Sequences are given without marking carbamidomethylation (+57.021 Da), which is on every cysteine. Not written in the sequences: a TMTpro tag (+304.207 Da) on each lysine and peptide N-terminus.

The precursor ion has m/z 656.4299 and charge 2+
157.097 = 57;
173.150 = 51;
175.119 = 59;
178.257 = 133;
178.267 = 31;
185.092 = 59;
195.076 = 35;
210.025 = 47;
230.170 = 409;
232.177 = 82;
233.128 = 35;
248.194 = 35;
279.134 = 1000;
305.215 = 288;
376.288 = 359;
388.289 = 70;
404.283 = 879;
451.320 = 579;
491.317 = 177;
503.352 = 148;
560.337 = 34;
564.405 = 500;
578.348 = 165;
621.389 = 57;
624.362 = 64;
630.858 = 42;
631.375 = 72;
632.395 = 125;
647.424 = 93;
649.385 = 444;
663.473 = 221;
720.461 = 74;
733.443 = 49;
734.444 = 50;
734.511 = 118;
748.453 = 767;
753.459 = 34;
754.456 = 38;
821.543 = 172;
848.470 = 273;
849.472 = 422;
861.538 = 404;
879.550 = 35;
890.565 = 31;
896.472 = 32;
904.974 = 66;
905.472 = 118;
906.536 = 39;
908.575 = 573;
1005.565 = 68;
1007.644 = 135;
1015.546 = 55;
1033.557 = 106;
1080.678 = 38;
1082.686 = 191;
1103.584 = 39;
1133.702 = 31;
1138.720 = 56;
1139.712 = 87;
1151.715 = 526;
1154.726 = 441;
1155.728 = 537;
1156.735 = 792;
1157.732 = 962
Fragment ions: 305.215: cleaved tag | 376.288: a1 | 404.283: b1 | 451.320: y1 | 491.317: b2 | 560.337: b3-H2O | 564.405: y2 | 578.348: b3 | 621.389: a4 | 631.375: b4-H2O | 647.424: precursor-H2O++ | 649.385: b4 | 663.473: y3 | 720.461: a5 | 734.511: y4 | 748.453: b5 | 821.543: y5 | 861.538: b6 | 890.565: y6-H2O | 908.575: y6
Candidate sequences:
#1 VSSAVLK | very strong
Mass error: +2.6 ppm
Intensity explained: 44%
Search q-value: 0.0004
Protein match: NADH dehydrogenase [ubiquinone] 1 alpha subcomplex subunit 8 (Ndufa8, Q9DCJ5)
Position in protein: 20-26

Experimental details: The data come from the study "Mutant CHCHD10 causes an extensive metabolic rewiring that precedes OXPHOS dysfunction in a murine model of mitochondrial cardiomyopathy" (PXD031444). Organism of origin: Mus musculus. Recorded for this sample: material: heart. Protease for the digest: trypsin. Fragmentation: HCD; instrument: Orbitrap Fusion Lumos.